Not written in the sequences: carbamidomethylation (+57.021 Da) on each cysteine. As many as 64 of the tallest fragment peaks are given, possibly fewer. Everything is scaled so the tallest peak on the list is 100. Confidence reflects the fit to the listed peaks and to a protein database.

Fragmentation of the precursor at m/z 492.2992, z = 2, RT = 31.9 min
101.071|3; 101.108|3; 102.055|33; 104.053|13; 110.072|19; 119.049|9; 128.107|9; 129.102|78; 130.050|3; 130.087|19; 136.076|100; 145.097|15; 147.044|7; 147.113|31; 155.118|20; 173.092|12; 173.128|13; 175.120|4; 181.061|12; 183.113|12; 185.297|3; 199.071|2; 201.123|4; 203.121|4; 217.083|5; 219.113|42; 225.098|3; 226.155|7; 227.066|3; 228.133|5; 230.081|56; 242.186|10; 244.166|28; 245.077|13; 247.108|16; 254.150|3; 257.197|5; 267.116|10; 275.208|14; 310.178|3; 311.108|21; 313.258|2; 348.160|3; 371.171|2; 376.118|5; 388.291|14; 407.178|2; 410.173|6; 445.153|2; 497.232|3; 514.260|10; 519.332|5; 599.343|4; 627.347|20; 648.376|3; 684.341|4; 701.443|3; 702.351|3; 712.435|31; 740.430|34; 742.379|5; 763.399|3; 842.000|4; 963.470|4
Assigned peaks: 101.108 [immonium K] | 102.055 [immonium E] | 129.102 [y1-H2O] | 130.087 [y1-NH3] | 147.113 [y1] | 226.155 [y2-H2O] | 244.166 [y2] | 497.232 [b4-NH3] | 514.260 [b4] | 627.347 [b5] | 712.435 [a6] | 740.430 [b6]
Proposed sequence: IRDELLPK (95%)
Matched intensity: 35%
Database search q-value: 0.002
Source protein: Lysine--tRNA ligase (lysK, S6A0Z2)
Protein positions: 458-465
Measured neutral mass: 982.584 Da
Stretches of unproven order: I1-E4
Looks chimeric with: YM[+15.9949]VTAEDEMLKK/3 at m/z 491.90, with 275.208 [y2] | 311.108 [b2] | 388.291 [y3] | 410.173 [b3] | 519.332 [y4] | 648.376 [y5] | 763.399 [y6]

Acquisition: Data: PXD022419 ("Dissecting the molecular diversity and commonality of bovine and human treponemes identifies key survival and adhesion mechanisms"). Sample conditions: organism: Treponema pedis; material: cell pellet. For digestion, trypsin was used. For these measurements the instrument was Q Exactive.